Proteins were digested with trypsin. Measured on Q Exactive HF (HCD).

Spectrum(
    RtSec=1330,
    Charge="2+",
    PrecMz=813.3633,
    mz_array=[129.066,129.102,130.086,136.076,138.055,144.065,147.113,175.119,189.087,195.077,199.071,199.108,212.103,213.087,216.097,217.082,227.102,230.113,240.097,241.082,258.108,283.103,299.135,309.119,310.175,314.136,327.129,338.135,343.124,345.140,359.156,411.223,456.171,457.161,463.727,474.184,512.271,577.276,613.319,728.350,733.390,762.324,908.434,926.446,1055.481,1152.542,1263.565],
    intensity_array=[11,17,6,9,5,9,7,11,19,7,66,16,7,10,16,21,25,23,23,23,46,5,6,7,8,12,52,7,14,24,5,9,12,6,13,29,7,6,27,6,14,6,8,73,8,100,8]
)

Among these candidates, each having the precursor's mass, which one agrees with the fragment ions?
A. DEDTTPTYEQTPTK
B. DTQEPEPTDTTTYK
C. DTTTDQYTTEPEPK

DTQEPEPTDTTTYK, listed as B.

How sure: 0.99
Peak labels: 129.102 y1-18 | 130.086 y1-17 | 136.076 Y immonium | 147.113 y1 | 189.087 a2 | 199.071 b2-18 | 199.108 int. PT | 212.103 int. TQ-18 | 217.082 b2 | 227.102 int. EP | 230.113 int. TQ | 240.097 int. QE-18 | 258.108 int. QE | 310.175 y2 | 314.136 int. PTD | 327.129 b3-18 | 345.140 b3 | 359.156 int. TQE | 411.223 y3 | 456.171 b4-18 | 457.161 b4-17 | 463.727 y8^2+ | 474.184 b4 | 512.271 y4 | 613.319 y5 | 728.350 y6 | 908.434 y8-18 | 926.446 y8 | 1055.481 y9 | 1152.542 y10 | 1263.565 y11-18